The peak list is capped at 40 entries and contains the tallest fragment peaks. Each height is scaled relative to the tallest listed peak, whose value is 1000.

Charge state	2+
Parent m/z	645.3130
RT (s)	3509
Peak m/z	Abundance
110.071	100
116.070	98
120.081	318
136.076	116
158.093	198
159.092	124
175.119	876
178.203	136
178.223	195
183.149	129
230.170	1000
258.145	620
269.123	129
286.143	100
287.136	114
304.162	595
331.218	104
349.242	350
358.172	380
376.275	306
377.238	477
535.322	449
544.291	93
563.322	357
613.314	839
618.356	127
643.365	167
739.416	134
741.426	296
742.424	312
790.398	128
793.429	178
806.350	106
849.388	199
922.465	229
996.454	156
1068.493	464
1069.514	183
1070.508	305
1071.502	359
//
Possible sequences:
1. [TMT6plex]-FWM[Oxidation]FEER (98%)
Mods: a TMT 6/10/11-plex tag on the N-terminus and oxidation on M3
Precursor mass error: +0.1 ppm
Share of listed intensity explained: 55%
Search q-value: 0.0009
From protein: NADH dehydrogenase [ubiquinone] iron-sulfur protein 2, mitochondrial (Ndufs2, Q91WD5)
Residues the ladder does not order: M3-E5
Annotated peaks: {"230.170": "whole tag", "175.119": "y1", "613.314": "precursor-CH4SO++", "304.162": "y2", "377.238": "b1", "535.322": "a2", "563.322": "b2", "349.242": "a1", "120.081": "immonium F", "922.465": "b5-CH4SO", "849.388": "y6-CH4SO", "158.093": "y1-NH3", "793.429": "b4-CH4SO", "159.092": "immonium W", "287.136": "y2-NH3"}

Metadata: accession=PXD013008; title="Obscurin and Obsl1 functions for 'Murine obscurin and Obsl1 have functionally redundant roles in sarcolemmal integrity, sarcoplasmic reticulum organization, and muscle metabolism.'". The sample was taken from Mus musculus. Sample details: run type: fraction series; material: tibialis anterior muscle. Digestion enzyme: trypsin. These are HCD spectra acquired on LTQ Orbitrap Elite.